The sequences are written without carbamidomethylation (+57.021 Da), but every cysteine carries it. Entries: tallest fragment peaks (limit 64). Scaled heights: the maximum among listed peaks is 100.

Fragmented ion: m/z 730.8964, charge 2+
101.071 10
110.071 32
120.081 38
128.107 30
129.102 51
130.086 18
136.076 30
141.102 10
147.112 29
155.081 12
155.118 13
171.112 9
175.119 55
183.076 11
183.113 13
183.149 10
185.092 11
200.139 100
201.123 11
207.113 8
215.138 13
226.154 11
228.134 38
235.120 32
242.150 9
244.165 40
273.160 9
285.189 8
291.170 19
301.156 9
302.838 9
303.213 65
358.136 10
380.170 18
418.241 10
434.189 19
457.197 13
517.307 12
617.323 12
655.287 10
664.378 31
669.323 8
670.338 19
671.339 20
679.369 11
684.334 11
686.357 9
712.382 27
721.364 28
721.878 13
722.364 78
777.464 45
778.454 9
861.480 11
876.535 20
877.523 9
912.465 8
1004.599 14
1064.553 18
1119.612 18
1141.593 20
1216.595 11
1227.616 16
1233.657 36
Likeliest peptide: NINDQVLFVDKR
Match probability: 0.99
Modified residues: none | Calculated monoisotopic mass: 1459.7783 Da | Matched intensity: 41% | Cleavages seen: 10 of 11 | Protein match: Interleukin-18 (Il18, P70380)
Fragment annotation:
101.071 10 immonium Q
110.071 32 ?
120.081 38 immonium F
128.107 30 ?
129.102 51 ?
130.086 18 ?
136.076 30 ?
141.102 10 ?
147.112 29 ?
155.081 12 ?
155.118 13 ?
171.112 9 ?
175.119 55 y1
183.076 11 ?
183.113 13 ?
183.149 10 ?
185.092 11 ?
200.139 100 a2
201.123 11 ?
207.113 8 ?
215.138 13 ?
226.154 11 ?
228.134 38 b2
235.120 32 ?
242.150 9 ?
244.165 40 ?
273.160 9 ?
285.189 8 ?
291.170 19 ?
301.156 9 ?
302.838 9 ?
303.213 65 y2
358.136 10 internal NDQ
380.170 18 ?
418.241 10 y3
434.189 19 ?
457.197 13 b4
517.307 12 y4
617.323 12 y10^2
655.287 10 ?
664.378 31 y5
669.323 8 ?
670.338 19 ?
671.339 20 ?
679.369 11 ?
684.334 11 b6
686.357 9 ?
712.382 27 ?
721.364 28 ?
721.878 13 prec-H2O^2
722.364 78 ?
777.464 45 y6
778.454 9 ?
861.480 11 ?
876.535 20 y7
877.523 9 ?
912.465 8 ?
1004.599 14 y8
1064.553 18 ?
1119.612 18 y9
1141.593 20 ?
1216.595 11 ?
1227.616 16 ?
1233.657 36 y10

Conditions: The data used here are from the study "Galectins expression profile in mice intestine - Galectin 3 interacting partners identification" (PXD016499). The sample analysed here came from Mus musculus. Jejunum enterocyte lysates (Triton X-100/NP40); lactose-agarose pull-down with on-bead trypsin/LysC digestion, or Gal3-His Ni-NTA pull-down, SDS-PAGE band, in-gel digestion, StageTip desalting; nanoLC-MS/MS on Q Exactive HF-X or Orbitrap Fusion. Experimental condition: strain: C57BL/6; material: jejunum enterocytes. Cleaved with trypsin. Fragmented by HCD.